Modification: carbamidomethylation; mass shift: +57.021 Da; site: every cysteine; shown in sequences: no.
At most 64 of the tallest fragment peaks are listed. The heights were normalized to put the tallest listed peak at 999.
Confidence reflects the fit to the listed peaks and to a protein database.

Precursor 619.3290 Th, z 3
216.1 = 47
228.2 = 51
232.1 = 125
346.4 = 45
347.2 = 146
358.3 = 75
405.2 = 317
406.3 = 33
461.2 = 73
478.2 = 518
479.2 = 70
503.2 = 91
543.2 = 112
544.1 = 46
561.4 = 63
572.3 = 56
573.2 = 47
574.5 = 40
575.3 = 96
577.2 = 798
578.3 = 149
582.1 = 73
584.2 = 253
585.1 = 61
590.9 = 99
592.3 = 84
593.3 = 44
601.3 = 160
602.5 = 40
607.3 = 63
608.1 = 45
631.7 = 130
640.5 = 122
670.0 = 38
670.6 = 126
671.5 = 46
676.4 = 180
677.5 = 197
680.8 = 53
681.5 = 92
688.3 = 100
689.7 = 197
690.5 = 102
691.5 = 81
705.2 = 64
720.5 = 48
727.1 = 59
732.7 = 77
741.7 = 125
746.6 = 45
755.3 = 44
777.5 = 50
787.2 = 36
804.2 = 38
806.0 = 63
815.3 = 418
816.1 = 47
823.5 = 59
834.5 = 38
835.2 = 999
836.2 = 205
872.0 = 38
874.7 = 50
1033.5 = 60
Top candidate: LNFQGKPFTFVVMN(deam)GR
Posterior probability: 98%
Bonds covered: 11 of 15
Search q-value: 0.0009
Protein: RNA-binding protein involved in heterochromatin assembly dri1 (dri1, O13801)
Measured neutral mass: 1854.965 Da
Residues whose order the peaks leave open: G5-K6, P7-T9, G15-R16
Peaks accounted for: 232.1 is y2, 347.2 is y3, 478.2 is y4, 577.2 is y5, 676.4 is y6, 823.5 is y7, 677.5 is y12²⁺, 741.7 is y13²⁺, 815.3 is y14²⁺, 872.0 is y15²⁺, 228.2 is b2, 503.2 is b4, 688.3 is b6, 1033.5 is b9, 590.9 is b10²⁺, 640.5 is b11²⁺, 689.7 is b12²⁺, 755.3 is b13²⁺, 543.2 is b5-NH3, 479.2 is y4 13C, 544.1 is b5-NH3 13C, 578.3 is y5 13C

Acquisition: Proteins were cut into peptides with trypsin. Instrument and fragmentation method: LTQ Orbitrap, CID. Fragment masses are of low resolution, good to about 0.5 m/z.